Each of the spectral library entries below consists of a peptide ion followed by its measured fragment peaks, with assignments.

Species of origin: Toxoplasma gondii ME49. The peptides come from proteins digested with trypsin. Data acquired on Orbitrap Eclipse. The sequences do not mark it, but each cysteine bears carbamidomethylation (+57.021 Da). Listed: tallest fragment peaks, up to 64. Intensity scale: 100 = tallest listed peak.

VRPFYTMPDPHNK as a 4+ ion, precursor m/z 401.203
104.052 12 imm M
110.071 19 imm H
115.086 6
119.049 10
120.080 20 b2-NH3++
129.102 16 y1-H2O+
130.086 9 y1-NH3+
136.075 100 imm Y
147.112 11 y1+
157.097 43
157.133 7
166.061 10
173.092 6
175.119 32
183.055 7
183.113 6
185.092 15 int. PD-CO
197.128 7
201.123 6
205.100 27
207.124 6 int. PH-CO
213.087 37 int. PD
217.133 16 int. PF-CO
226.118 7
235.119 53 int. PH
236.655 32
239.150 55 b2-NH3+
244.129 6 y2-NH3+
245.130 7 int. PF
247.108 6
248.138 31 y4++
252.109 18 int. HN
256.176 18 b2+
261.155 34 y2+
270.121 6
282.157 5
295.677 6
318.186 17
349.162 13 int. PHN
353.229 5 b3+
354.177 25 y6++
367.173 12
373.234 7
380.203 6 y3-H2O+
381.186 5 y3-NH3+
398.215 33 y3+
408.197 10
447.200 6 int. PDPH
470.271 7
472.303 45 a4+
477.255 14 y4-H2O+
495.268 88 y4+
500.298 71 b4+
602.363 5
617.358 9
635.367 29 a5+
663.363 21 b5+
688.397 8
707.350 22 y6+
720.381 8
736.417 12 a6+
746.398 21 b6-H2O+
764.407 17 b6+
849.439 6
Estimated probability: 0.99

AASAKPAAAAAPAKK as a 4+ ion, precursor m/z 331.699
110.071 4
115.087 47 a2+
129.102 100 y1-H2O+
130.086 6 y1-NH3+
131.081 7 int. AS-CO
141.102 17 int. PA-CO
143.082 25 b2+
147.113 11 y1+
155.118 6
159.076 6 int. AS
169.097 30 int. PA
186.124 4
200.139 24 int. AK
212.103 4 b3-H2O+
213.147 5
214.118 4 int. AAA
222.153 21 y4++
230.113 2 b3+
240.134 28 int. PAA
249.655 2
257.198 7 y2-H2O+
258.181 2 y2-NH3+
269.163 2
275.208 26 y2+
283.177 4
290.169 2 b7-H2O++
297.192 29 int. AKP
311.171 21 int. PAAA
313.187 3
315.203 7
323.208 6
340.198 4
346.245 16 y3+
354.214 4
356.229 3
358.208 7 int. ASAK
368.229 11 int. AKPA
382.209 12 int. PAAAA
384.225 4 int. SAKP
394.246 2
396.227 3
429.245 7 b5+
439.266 12
443.298 62 y4+
451.231 2
453.245 3 int. PAAAAA
455.261 10
467.260 3
500.281 2
508.290 5 b6-H2O+
510.304 7
514.334 13 y5+
526.298 24 b6+
579.323 4 b7-H2O+
585.371 12 y6+
597.335 29 b7+
650.358 3 b8-H2O+
656.409 6 y7+
668.371 21 b8+
721.397 3 b9-H2O+
727.446 5 y8+
739.409 6 b9+
798.479 4 y9+
895.530 6 y10+
Estimated probability: 0.99

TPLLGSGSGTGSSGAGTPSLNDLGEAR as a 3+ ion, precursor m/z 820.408
129.102 4
131.081 2
157.061 2
157.097 2 int. PS-CO
171.113 4 a2+
175.118 6 y1+
181.497 3
183.149 4 int. PL-CO
185.091 3 int. PS
199.107 5 b2+
211.145 2 int. PL
246.155 8 y2+
280.164 2
294.182 3 b3-H2O+
312.192 9 b3+
397.281 4 a4+
407.271 2
412.222 3 int. PSLN
425.277 7 b4+
432.219 10 y4+
455.733 5
464.286 3 b5-H2O+
465.242 2
482.302 3 b5+
499.252 4
508.263 2
524.760 3
527.251 3
528.268 2
533.767 3
536.277 18 y10++
545.305 17 y5+
562.271 5
562.785 3
569.328 2 b6+
571.281 8
577.269 3
606.303 4 y12-H2O++
660.331 6 y6+
695.358 2
752.405 2
755.330 2
770.405 3 b9+
774.372 14 y7+
802.379 3
871.448 3 b10+
883.388 2
887.456 11 y8+
910.465 4 b11-H2O+
928.479 3 b11+
929.486 4 b11+ isotope
974.490 13 y9+
997.486 3 b12-H2O+
1053.526 5 y10-H2O+
1054.515 3 y10-NH3+
1071.541 100 y10+
1084.504 3
1159.551 5 b14+
1172.587 3 y11+
1211.596 7 y12-H2O+
1229.615 12 y12+
1270.621 2
1339.647 3 y14-H2O+
1357.686 4
Estimated probability: 0.99

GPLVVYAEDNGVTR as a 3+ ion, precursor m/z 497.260
102.054 15 imm E
110.071 18
120.081 40
127.086 28 a2+
129.102 27
136.075 100 imm Y
155.081 49 b2+
173.092 12 int. AE-CO
175.119 56 y1+
181.520 23
183.150 12 int. PL-CO
199.144 11 int. VV
201.087 11 int. AE
201.122 19 int. VT
207.112 18 int. YA-CO
211.143 20 int. PL
213.160 14 int. LV
233.165 12
235.107 23 int. YA
235.144 25 int. VY-CO
240.170 16 a3+
247.109 13
259.141 17 y2-NH3+
263.141 15 int. VY
268.165 45 b3+
276.167 66 y2+
310.213 12 int. PLV
339.240 52 a4+
341.182 14
367.234 39 b4+
375.237 25 y3+
416.300 12
432.257 91 y4+
438.308 23 a5+
452.182 17
466.303 24 b5+
519.317 13
529.273 24 y5-NH3+
530.301 29
544.355 16
546.303 74 y5+
574.350 15
574.831 21
584.349 11
601.348 13
629.375 20 b6+
644.302 48 y6-NH3+
661.331 78 y6+
700.409 12 b7+
732.408 14
755.338 25
768.442 14
772.358 23 y7-H2O+
773.348 34 y7-NH3+
779.415 14
790.370 51 y7+
825.385 13
826.372 19
843.395 19 y8-H2O+
844.367 20 y8-NH3+
861.406 38 y8+
881.540 18
1006.458 13 y9-H2O+
1024.463 15 y9+
Estimated probability: 0.99